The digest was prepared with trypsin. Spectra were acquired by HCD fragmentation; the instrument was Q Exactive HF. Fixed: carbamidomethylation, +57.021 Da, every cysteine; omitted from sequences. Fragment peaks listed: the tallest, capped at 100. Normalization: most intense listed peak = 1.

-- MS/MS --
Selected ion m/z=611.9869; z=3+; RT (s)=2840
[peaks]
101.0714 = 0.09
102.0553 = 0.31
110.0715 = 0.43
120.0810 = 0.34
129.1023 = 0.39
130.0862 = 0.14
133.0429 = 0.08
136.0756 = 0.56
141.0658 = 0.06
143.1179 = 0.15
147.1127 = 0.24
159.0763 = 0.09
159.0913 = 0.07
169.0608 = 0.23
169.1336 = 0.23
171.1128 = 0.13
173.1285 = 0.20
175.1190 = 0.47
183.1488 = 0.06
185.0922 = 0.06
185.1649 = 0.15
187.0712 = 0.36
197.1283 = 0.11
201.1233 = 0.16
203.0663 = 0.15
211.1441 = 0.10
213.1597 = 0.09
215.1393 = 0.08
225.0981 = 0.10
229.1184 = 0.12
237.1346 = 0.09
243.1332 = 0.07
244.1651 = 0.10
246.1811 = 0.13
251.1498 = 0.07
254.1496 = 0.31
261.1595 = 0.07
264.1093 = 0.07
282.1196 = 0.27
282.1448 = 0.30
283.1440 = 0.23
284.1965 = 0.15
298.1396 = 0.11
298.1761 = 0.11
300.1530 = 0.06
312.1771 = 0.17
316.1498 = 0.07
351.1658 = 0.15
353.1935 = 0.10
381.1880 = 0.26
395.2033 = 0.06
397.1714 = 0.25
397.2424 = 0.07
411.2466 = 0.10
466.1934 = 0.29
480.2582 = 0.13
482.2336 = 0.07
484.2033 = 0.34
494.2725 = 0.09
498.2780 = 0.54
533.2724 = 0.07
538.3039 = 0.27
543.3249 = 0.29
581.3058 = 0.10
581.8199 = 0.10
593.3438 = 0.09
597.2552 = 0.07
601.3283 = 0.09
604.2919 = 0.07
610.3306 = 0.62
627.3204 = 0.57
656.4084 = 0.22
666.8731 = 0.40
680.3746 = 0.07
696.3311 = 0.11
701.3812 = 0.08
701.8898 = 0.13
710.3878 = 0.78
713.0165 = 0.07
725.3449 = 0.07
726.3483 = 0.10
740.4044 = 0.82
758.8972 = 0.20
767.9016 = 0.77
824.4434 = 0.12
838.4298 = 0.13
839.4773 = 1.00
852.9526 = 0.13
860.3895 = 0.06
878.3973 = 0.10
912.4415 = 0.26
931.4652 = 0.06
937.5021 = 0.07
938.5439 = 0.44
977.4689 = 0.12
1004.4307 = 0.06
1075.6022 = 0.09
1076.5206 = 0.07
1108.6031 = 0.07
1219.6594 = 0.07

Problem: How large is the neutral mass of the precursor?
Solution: 1832.939 Da, which is the difference m/z − 1.00728 multiplied by 3.

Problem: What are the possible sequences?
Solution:
1. EGLDSLGSHVVLESVHR (prob. 0.99)

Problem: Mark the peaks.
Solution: a1 102.0553 | imm. H 110.0715 | a2 159.0763 | b2-H2O 169.0608 | SL-CO internal 173.1285 | y1 175.1190 | VL-CO internal 185.1649 | b2 187.0712 | SL internal 201.1233 | DS internal 203.0663 | VL internal 213.1597 | LE-CO internal 215.1393 | SH internal 225.0981 | LD internal 229.1184 | HV internal 237.1346 | LE internal 243.1332 | GSH-H2O internal 264.1093 | GSH internal 282.1196 | b3-H2O 282.1448 | LDS-H2O internal 298.1396 | b3 300.1530 | y2 312.1771 | LDS internal 316.1498 | GSHV internal 381.1880 | LGSH internal 395.2033 | b4-H2O 397.1714 | y3 411.2466 | b5-H2O 484.2033 | y4 498.2780 | y9++ 538.3039 | y10++ 581.8199 | y11-H2O++ 601.3283 | y11++ 610.3306 | y5 627.3204 | y12++ 666.8731 | y13-H2O++ 701.3812 | y13++ 710.3878 | y6 740.4044 | y14-H2O++ 758.8972 | y14++ 767.9016 | y15++ 824.4434 | y7 839.4773 | y16++ 852.9526 | b9-H2O 878.3973 | y8 938.5439 | b10-H2O 977.4689 | y9 1075.6022 | y11 1219.6594
Looks chimeric with: LGIVLQEASYK/2 at m/z 610.85, with y1 147.1127 | b2 171.1128 | b3 284.1965 | y6 725.3449 | y7 838.4298 | y8 937.5021